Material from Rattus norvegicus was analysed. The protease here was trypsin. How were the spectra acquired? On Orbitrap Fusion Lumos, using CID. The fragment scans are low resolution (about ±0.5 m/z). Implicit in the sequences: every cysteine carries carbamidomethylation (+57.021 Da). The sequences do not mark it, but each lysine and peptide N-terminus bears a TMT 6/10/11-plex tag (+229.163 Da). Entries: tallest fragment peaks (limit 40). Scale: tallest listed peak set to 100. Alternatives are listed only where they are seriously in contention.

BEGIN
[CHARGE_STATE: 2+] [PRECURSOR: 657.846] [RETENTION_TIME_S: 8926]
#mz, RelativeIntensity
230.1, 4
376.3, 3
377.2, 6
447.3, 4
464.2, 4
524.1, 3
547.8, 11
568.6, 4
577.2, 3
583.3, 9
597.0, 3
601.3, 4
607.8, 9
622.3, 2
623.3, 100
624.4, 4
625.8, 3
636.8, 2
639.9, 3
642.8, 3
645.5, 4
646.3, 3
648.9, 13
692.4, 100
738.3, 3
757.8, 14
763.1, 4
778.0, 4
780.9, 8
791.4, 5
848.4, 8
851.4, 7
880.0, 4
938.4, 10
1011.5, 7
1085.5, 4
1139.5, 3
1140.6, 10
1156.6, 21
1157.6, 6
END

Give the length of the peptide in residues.
9 residues long.

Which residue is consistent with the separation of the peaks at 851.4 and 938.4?
The gap amounts to 87.0; the matching residue is serine (S) at residue mass 87.0.

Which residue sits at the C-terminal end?
R (arginine).

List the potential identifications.
FSIDVGYER, probability 99%

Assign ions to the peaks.
y5 (623.3), y6 (738.3), y7 (851.4), y8 (938.4), b1 (377.2), b2 (464.2), b3 (577.2), b4 (692.4), b5 (791.4), b6 (848.4), b7 (1011.5), b8 (1140.6), prec-18^2+ (648.9), y5 isotope (624.4)

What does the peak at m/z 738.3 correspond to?
That peak, m/z 738.3, is y6: the last 6 residues (DVGYER), charge 1+.

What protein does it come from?
Actin-related protein 3 (Actr3, Q4V7C7), residues 267 to 275.

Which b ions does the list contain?
b1, b2, b3, b4, b5, b6, b7 and b8.

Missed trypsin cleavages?
Missed sites: 0.